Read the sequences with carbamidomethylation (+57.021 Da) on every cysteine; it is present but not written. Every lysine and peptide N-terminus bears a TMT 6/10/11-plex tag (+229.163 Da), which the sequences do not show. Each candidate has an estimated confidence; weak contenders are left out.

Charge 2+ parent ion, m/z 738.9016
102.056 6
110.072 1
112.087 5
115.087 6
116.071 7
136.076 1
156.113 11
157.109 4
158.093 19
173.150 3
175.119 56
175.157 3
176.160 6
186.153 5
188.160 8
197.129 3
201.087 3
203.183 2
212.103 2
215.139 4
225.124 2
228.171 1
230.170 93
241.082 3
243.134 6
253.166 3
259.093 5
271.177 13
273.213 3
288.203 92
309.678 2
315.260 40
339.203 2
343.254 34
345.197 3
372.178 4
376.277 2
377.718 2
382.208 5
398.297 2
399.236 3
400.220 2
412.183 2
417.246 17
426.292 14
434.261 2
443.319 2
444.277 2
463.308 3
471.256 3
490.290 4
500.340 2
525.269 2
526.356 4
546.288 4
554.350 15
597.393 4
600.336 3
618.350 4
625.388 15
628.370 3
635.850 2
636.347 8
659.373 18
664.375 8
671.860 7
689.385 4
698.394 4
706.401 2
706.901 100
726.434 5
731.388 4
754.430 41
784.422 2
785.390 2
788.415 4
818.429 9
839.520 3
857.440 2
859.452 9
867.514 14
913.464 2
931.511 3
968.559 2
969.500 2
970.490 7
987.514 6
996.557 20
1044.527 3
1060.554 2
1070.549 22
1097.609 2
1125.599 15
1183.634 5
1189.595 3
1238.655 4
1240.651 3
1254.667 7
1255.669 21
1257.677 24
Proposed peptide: LM(ox)QAEIEELR
Posterior probability: 0.99
Mods: oxidation on M2 | Mass error: +2.0 ppm | Matched intensity: 74% | Bond coverage: 9 of 9 | Protein: Myosin-4 (Myh4, Q5SX39) | Residues: 1684-1693 | Order taken from the database: none
Annotation: 175.119 is y1+; 288.203 is y2+; 417.246 is y3+; 546.288 is y4+; 659.373 is y5+; 788.415 is y6+; 859.452 is y7+; 987.514 is y8+; 343.254 is b1+; 490.290 is b2+; 618.350 is b3+; 689.385 is b4+; 818.429 is b5+; 931.511 is b6+; 1060.554 is b7+; 1189.595 is b8+; 157.109 is y1-H2O+; 158.093 is y1-NH3+; 271.177 is y2-NH3+; 399.236 is y3-H2O+; 400.220 is y3-NH3+; 969.500 is y8-H2O+; 970.490 is y8-NH3+; 1070.549 is y9-CH4SO+; 426.292 is b2-CH4SO+; 554.350 is b3-CH4SO+; 600.336 is b3-H2O+; 625.388 is b4-CH4SO+; 754.430 is b5-CH4SO+; 867.514 is b6-CH4SO+; 996.557 is b7-CH4SO+; 1125.599 is b8-CH4SO+; 315.260 is a1+; 706.901 is p-CH4SO++; 372.178 is int. EIE; 102.056 is imm E; 112.087 is imm R-NH3; 230.170 is tag ion

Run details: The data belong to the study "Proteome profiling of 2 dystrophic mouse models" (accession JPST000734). Sample from Mus musculus. Sample details: strain: C57BL/6 background; material: tibialis anterior muscle; health: mixed: healthy and Duchenne muscular dystrophy models; time: 16 weeks of age; multiplexed genotypes: wild type, mdx, mdx52 (3 mice each); fraction: IEF fraction 35. Digestion enzyme: trypsin. Instrument = Q Exactive; fragmentation = HCD.